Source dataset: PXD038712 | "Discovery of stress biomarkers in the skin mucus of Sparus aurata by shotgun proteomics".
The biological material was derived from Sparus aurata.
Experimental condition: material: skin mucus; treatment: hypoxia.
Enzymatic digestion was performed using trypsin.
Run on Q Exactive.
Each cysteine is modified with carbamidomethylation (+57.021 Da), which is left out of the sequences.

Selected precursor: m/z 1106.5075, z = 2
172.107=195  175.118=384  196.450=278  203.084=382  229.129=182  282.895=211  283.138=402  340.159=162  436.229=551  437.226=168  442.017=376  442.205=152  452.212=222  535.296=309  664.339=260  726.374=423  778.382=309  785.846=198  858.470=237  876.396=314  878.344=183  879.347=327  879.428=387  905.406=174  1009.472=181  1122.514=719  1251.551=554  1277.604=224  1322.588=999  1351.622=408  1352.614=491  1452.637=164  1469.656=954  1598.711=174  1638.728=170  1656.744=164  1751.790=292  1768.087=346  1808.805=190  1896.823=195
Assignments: {"y1 +R": 175.12, "y3 +NF": 436.23, "y4 +V": 535.30, "y5 +E": 664.34, "y6 +N": 778.38, "y7 +T": 879.43, "y9 +NE": 1122.51, "y10 +E": 1251.55, "y11 +A": 1322.59, "y12 +F": 1469.66, "y15 +PGQ": 1751.79, "y15(2+)": 876.40, "y16 +G": 1808.81, "b2 +AM": 203.08, "y12-NH3": 1452.64, "b5-H2O": 442.21, "internal PGQ": 283.14, "internal GPGQ": 340.16}
Candidate peptides:
1) AMLSGPGQFAENETNEVNFR selected as M+1 [0.85]
PTMs: none
Chemical formula: C94H143N27O33S
Intensity explained: 58%
From protein: Elongin-C (ELOC, A0A671XHS2)
Residues: 45-64
Protein's organism: Sparus aurata
Order taken from the database: A1-M2, L3-S4, P6-Q8, N12-E13, N18-F19